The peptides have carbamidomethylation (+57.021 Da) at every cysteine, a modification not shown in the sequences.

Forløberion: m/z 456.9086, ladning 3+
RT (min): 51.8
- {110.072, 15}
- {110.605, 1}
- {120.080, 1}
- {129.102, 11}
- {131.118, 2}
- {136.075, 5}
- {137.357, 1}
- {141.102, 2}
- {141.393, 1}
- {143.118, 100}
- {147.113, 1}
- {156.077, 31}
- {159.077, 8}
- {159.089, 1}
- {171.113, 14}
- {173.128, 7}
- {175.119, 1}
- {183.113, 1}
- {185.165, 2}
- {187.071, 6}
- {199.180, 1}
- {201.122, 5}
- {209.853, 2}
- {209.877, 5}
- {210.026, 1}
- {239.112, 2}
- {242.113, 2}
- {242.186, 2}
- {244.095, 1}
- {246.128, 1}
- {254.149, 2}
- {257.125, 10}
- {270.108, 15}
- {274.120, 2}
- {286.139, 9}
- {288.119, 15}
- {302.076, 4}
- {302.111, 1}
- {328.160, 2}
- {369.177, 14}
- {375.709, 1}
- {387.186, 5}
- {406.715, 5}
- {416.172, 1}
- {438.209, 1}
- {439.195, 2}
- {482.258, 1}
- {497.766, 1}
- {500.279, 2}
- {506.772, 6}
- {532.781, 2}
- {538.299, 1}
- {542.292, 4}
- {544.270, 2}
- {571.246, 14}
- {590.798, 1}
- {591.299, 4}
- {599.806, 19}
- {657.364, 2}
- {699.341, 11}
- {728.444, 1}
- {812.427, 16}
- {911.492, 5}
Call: GIDATVLKDQATH, 99%
Chemical formula: C58H97N17O21; Matched intensity: 80%; Bond coverage: 10 of 12; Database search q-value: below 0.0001; Protein: Pyrroline-5-carboxylate reductase (proC, A0A3Q8C8V9); Residues: 254-266; Observed mass: 1367.704 Da; Stretches of unproven order: G1-I2, D9-Q10
Annotated peaks: imm(H) = 110.072, a2 = 143.118, y1 = 156.077, internal DA-CO = 159.077, b2 = 171.113, internal TV-CO = 173.128, internal TV-H2O = 183.113, internal DA = 187.071, internal TV = 201.122, y2-H2O = 239.112, internal LK = 242.186, internal DQ = 244.095, y2 = 257.125, internal DAT-H2O = 270.108, b3 = 286.139, internal DAT = 288.119, y3 = 328.160, internal DATV = 387.186, y7²⁺ = 406.715, y4-H2O = 438.209, y4-NH3 = 439.195, y9-H2O²⁺ = 497.766, y9²⁺ = 506.772, y10²⁺ = 542.292, y5 = 571.246, y11-H2O²⁺ = 590.798, y11²⁺ = 599.806, y6 = 699.341, y7 = 812.427, y8 = 911.492

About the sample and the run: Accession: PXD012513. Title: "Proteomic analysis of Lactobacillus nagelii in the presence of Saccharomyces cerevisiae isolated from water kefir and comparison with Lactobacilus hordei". The sample: organism: Liquorilactobacillus hordei; strain: TMW 1.1822; material: whole culture cells; treatment: none (single culture); time: 10 hour; medium: water kefir medium. The digesting enzyme was trypsin. Precursors were fragmented using HCD; instrument: Q Exactive HF.